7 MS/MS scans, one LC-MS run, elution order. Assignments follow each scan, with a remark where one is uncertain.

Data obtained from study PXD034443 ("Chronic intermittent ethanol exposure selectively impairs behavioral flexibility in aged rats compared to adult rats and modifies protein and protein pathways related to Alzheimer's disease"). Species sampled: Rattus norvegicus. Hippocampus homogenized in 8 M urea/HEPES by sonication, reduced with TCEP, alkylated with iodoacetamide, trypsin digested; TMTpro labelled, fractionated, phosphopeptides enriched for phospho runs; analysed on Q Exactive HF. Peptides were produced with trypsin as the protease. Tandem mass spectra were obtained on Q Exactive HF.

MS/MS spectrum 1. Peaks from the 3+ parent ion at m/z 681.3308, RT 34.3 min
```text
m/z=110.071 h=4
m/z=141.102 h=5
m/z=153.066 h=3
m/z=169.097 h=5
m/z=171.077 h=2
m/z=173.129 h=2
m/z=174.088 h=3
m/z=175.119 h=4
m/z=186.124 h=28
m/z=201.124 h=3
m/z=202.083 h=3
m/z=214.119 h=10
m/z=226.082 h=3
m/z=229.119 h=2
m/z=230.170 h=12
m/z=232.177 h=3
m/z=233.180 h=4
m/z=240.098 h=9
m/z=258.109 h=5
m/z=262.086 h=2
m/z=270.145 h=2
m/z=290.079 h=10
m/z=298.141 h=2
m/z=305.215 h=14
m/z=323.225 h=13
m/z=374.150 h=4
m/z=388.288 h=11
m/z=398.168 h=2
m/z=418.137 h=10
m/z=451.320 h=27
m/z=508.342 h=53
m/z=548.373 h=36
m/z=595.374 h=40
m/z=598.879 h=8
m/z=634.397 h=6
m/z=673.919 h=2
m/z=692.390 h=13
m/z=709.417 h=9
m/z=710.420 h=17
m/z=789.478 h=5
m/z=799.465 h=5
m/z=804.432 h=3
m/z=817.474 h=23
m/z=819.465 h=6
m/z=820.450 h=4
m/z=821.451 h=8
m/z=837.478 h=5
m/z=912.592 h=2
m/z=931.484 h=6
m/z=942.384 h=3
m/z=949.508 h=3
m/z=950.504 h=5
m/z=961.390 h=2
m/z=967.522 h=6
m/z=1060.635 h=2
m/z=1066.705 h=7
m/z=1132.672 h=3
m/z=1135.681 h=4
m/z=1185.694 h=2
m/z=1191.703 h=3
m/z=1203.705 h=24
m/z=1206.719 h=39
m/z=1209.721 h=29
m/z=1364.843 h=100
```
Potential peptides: {"NVC(cam)EQGTSTVEQNSGK(tmtpro)": "strong, 90%"}
Assigned peaks:
451.320	y1
508.342	y2
595.374	y3
709.417	y4
837.478	y5
214.119	b2
374.150	b3
692.390	y4-NH3
819.465	y5-H2O
820.450	y5-NH3
186.124	a2
418.137	internal C(cam)EQ
305.215	tag ion

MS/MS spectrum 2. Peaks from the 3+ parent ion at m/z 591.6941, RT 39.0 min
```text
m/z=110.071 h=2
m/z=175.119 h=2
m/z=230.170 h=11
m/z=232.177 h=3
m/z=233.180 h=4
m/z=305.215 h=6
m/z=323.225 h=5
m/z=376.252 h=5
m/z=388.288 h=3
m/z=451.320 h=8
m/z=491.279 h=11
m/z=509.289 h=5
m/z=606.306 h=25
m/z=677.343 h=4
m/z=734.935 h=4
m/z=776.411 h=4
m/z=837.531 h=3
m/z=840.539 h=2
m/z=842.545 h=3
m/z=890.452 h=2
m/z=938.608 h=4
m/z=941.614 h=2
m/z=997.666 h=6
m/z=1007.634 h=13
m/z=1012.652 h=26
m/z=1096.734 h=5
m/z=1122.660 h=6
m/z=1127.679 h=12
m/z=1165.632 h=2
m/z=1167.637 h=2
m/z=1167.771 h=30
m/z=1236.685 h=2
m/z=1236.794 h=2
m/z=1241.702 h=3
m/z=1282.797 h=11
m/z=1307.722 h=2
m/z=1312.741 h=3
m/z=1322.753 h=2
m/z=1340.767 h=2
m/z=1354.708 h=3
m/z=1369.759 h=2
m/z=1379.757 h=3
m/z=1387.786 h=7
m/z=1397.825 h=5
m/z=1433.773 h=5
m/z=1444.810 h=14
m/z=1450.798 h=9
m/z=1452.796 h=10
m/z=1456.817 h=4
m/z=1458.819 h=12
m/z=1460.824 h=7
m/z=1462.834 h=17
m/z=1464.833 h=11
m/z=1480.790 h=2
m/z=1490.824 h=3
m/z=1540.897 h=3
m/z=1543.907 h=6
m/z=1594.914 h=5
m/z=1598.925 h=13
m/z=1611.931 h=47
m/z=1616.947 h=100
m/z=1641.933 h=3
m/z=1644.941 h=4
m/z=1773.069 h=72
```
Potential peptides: {"(tmtpro)-ADN(deam)AVNK(tmtpro)K(tmtpro)": "very strong, 99%"}
Assigned peaks:
451.320	y1
997.666	y3
1096.734	y4
1167.771	y5
1282.797	y6
1397.825	y7
376.252	b1
491.279	b2
606.306	b3
677.343	b4
776.411	b5
890.452	b6
1322.753	b7
1773.069	precursor
305.215	tag ion

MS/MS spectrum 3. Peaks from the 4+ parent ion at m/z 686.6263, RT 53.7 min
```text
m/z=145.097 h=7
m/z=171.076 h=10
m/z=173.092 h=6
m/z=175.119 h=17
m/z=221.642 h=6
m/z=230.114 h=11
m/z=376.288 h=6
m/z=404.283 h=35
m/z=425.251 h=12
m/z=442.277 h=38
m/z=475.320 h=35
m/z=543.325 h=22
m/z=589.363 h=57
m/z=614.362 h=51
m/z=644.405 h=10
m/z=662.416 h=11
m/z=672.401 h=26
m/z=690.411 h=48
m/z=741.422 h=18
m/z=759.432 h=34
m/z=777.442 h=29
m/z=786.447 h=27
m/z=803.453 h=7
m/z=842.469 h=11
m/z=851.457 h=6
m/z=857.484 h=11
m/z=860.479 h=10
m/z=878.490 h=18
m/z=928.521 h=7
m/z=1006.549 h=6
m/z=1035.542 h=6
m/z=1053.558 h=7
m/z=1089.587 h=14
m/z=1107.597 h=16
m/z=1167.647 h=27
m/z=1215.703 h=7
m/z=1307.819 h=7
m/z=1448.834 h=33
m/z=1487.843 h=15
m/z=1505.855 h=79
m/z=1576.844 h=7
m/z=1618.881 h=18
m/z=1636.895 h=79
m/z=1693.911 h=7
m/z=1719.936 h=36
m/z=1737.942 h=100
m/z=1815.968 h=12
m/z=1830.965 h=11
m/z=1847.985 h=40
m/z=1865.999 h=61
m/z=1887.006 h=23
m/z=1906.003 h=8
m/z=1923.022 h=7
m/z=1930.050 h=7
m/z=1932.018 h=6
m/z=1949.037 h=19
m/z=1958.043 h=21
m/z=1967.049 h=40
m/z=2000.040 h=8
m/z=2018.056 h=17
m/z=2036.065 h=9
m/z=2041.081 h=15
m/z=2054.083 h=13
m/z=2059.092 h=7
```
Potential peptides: {"(tmtpro)-VANTSTQTMGPR(me2)PAAAATAATPAVR": "strong, 85%", "something unlisted": "very weak, 15%"}
Assigned peaks:
175.119	y1
442.277	y4
221.642	y4^2+
543.325	y5
614.362	y6
786.447	y8
857.484	y9
928.521	y10
1167.647	y13
1448.834	y15
1505.855	y16
1636.895	y17
1737.942	y18
1865.999	y19
1967.049	y20
2054.083	y21
404.283	b1
475.320	b2
589.363	b3
690.411	b4
777.442	b5
878.490	b6
1006.549	b7
1107.597	b8
1576.844	b12
1815.968	b15
1887.006	b16
1958.043	b17
2059.092	b18
425.251	y4-NH3
1487.843	y16-H2O
1618.881	y17-H2O
1719.936	y18-H2O
1847.985	y19-H2O
1949.037	y20-H2O
2036.065	y21-H2O
672.401	b4-H2O
759.432	b5-H2O
860.479	b6-H2O
1089.587	b8-H2O
2041.081	b18-H2O
376.288	a1
662.416	a4
1930.050	a17
145.097	internal AT-CO
173.092	internal AT
230.114	internal TQ

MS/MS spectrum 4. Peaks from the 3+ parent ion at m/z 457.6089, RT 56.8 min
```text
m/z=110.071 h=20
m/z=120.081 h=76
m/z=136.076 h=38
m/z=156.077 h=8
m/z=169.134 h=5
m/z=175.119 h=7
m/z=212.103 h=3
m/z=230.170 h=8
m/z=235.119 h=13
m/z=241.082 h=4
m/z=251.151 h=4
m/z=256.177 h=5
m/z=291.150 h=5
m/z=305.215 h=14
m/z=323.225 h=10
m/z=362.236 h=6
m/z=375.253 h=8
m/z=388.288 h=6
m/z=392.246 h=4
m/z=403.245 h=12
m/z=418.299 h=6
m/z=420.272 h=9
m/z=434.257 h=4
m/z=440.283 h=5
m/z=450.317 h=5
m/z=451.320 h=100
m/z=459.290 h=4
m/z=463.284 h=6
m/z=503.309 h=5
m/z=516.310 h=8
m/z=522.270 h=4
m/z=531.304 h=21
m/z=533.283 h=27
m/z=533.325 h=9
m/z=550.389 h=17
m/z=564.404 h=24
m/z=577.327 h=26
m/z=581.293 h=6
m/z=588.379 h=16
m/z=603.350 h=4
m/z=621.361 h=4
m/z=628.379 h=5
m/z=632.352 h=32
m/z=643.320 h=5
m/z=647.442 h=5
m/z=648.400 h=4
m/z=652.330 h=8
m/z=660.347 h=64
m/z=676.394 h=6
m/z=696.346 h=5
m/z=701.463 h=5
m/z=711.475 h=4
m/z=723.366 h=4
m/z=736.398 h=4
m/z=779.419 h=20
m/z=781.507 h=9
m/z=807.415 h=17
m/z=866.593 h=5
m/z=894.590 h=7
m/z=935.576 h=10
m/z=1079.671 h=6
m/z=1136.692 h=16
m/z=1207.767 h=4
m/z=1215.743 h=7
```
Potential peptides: {"RVFQEFIK(tmtpro)": "very strong, 99%"}
Assigned peaks:
451.320	y1
564.404	y2
711.475	y3
256.177	b2
403.245	b3
531.304	b4
660.347	b5
807.415	b6
120.081	b2-NH3^2+
643.320	b5-NH3
375.253	a3
503.309	a4
632.352	a5
779.419	a6
305.215	tag ion

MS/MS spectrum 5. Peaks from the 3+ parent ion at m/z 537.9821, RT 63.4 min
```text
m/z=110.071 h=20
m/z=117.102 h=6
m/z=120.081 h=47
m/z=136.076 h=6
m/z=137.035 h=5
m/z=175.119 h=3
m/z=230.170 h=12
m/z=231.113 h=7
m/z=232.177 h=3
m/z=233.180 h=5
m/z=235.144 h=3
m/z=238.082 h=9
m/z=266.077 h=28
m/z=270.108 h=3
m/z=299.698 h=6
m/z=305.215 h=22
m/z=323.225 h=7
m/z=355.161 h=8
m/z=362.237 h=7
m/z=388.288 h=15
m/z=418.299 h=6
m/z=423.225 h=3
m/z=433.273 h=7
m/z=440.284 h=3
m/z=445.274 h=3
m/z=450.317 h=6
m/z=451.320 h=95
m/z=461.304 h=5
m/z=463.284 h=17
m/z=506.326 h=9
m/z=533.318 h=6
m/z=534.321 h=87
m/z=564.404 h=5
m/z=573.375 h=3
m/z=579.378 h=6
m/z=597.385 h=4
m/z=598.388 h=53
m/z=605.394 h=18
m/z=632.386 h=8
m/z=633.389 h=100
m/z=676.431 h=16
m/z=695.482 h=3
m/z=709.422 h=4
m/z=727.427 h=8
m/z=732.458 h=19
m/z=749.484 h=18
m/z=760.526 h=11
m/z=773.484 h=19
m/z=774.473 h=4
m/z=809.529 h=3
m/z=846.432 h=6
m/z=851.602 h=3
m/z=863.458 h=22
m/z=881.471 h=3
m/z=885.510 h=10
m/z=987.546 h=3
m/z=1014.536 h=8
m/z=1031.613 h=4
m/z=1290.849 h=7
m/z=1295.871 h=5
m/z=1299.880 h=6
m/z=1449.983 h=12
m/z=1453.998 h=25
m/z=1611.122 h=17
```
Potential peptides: unassigned

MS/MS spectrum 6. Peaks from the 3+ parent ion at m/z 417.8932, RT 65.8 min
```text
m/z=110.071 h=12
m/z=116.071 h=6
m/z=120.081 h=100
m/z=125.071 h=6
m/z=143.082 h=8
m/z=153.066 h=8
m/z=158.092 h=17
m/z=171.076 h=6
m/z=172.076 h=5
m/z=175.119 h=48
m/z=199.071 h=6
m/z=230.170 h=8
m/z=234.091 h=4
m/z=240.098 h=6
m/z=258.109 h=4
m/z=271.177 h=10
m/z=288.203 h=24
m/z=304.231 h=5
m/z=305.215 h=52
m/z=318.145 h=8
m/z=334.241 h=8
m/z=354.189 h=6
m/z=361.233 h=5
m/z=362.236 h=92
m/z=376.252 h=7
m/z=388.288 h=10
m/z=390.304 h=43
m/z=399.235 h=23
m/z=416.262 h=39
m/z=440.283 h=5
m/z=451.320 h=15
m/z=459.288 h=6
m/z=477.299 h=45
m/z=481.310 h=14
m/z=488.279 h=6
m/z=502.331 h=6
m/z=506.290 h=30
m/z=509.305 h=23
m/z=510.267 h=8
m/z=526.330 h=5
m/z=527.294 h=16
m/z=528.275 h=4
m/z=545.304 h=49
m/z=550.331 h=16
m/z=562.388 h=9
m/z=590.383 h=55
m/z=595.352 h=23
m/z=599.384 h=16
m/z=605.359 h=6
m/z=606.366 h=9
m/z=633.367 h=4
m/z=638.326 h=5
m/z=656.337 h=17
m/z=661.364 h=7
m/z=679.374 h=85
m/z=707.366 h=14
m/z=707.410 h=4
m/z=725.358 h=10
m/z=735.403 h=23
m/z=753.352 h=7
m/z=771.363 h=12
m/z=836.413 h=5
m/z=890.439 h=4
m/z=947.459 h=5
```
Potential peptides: {"(tmtpro)-GFSE(-h2o)EQLR": "strong, 85%", "something unlisted": "very weak, 15%"}
Assigned peaks:
175.119	y1
288.203	y2
416.262	y3
545.304	y4
656.337	y5
890.439	y7
362.236	b1
509.305	b2
707.366	b4
836.413	b5
158.092	y1-NH3
271.177	y2-NH3
399.235	y3-NH3
527.294	y4-H2O
528.275	y4-NH3
638.326	y5-H2O
725.358	y6-H2O
334.241	a1
481.310	a2
679.374	a4
171.076	internal SE(-h2o)-CO
199.071	internal SE(-h2o)
240.098	internal EQ-H2O
258.109	internal EQ
120.081	F immonium
305.215	tag ion

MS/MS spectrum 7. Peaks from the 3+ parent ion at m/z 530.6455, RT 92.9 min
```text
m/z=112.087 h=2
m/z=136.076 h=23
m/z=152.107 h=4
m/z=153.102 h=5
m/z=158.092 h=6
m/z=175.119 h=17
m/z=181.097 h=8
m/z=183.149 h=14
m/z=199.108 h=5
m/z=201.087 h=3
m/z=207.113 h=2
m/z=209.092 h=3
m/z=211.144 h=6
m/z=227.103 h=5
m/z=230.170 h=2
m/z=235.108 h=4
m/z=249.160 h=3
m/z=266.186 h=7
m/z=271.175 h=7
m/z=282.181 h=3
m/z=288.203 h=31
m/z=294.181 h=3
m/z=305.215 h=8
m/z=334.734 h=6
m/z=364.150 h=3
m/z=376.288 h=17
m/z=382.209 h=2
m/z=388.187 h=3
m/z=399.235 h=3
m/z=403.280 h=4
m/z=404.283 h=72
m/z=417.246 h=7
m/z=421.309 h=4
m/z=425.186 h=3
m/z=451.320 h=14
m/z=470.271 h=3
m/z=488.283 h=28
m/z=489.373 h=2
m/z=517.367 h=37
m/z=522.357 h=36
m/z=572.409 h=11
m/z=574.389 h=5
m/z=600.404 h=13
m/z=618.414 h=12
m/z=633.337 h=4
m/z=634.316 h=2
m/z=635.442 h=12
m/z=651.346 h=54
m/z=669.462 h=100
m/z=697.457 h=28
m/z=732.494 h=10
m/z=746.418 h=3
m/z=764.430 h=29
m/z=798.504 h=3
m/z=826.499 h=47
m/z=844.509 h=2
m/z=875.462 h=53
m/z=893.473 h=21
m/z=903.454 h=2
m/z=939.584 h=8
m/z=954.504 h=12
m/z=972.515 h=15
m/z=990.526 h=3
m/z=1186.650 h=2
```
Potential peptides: {"(tmtpro)-VLTPE(-h2o)LYAELR": "weak, 50%", "(tmtpro)-VLT(-h2o)PELYAELR": "very weak, 15%", "something unlisted": "very weak, 35%"}
The site of the modification is ambiguous.
Assigned peaks for the first candidate:
175.119	y1
288.203	y2
417.246	y3
488.283	y4
651.346	y5
764.430	y6
875.462	y7
972.515	y8
1186.650	y10
404.283	b1
517.367	b2
618.414	b3
826.499	b5
939.584	b6
158.092	y1-NH3
271.175	y2-NH3
399.235	y3-H2O
470.271	y4-H2O
633.337	y5-H2O
634.316	y5-NH3
746.418	y6-H2O
954.504	y8-H2O
600.404	b3-H2O
697.457	b4-H2O
376.288	a1
489.373	a2
798.504	a5
181.097	internal PE(-h2o)-CO
199.108	internal TP
201.087	internal AE
207.113	internal YA-CO
209.092	internal PE(-h2o)
235.108	internal YA
364.150	internal YAE
388.187	internal E(-h2o)LY
112.087	R-NH3 immonium
136.076	Y immonium
305.215	tag ion